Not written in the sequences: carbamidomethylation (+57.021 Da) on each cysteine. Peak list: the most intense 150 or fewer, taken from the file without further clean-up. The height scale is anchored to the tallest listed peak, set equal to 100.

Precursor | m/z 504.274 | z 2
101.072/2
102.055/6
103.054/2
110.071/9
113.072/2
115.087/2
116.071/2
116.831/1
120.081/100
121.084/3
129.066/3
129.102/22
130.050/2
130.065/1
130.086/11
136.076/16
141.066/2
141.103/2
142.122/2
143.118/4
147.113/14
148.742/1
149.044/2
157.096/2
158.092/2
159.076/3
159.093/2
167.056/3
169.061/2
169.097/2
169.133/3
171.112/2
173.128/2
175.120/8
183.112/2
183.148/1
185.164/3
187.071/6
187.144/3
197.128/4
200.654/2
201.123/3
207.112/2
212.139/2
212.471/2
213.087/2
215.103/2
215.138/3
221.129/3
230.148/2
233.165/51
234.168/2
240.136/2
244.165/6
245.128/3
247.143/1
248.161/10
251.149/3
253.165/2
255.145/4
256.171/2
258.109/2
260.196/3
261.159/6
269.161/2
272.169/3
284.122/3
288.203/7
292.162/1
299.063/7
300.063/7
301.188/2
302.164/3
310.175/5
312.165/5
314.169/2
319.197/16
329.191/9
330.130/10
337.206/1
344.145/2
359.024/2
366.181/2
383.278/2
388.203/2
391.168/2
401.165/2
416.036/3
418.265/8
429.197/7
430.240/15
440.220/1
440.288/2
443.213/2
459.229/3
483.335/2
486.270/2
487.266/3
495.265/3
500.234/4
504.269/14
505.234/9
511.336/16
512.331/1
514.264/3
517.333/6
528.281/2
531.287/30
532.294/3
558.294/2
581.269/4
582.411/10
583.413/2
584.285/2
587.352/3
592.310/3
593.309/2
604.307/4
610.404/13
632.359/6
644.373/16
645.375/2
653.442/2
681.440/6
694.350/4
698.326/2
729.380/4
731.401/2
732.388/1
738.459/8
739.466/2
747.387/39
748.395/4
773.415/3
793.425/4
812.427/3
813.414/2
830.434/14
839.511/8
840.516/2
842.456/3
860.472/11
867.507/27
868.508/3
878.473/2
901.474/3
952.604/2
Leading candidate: FLDDVVATK, very strong
Formula: C46H74N10O15
Intensity explained: 41%
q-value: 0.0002
Protein match: Granulocyte-macrophage colony-stimulating factor receptor subunit alpha (Csf2ra, Q00941)
Position in protein: 213-221
Taxon: Mus musculus
Residues the ladder does not order: none
Peak annotations: 120.081 imm F; 121.084 imm F isotope; 129.102 y1-H2O; 130.086 y1-NH3; 147.113 y1; 201.123 y4-NH3++; 230.148 y2-H2O; 233.165 a2; 234.168 a2 isotope; 248.161 y2; 261.159 b2; 301.188 y3-H2O; 314.169 int. DVV; 319.197 y3; 330.130 int. DDV; 344.145 int. LDD; 418.265 y4; 429.197 int. DDVV; 443.213 int. LDDV; 495.265 precursor-H2O++; 517.333 y5; 632.359 y6; 729.380 y7-H2O; 747.387 y7; 748.395 y7 isotope; 842.456 y8-H2O; 860.472 y8

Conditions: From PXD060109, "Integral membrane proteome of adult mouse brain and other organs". Species sampled: Mus musculus. The sample: genotype: wild type; material: spleen; extract: integral membrane fraction (carbonate-extracted); time: adult. The protease used was trypsin.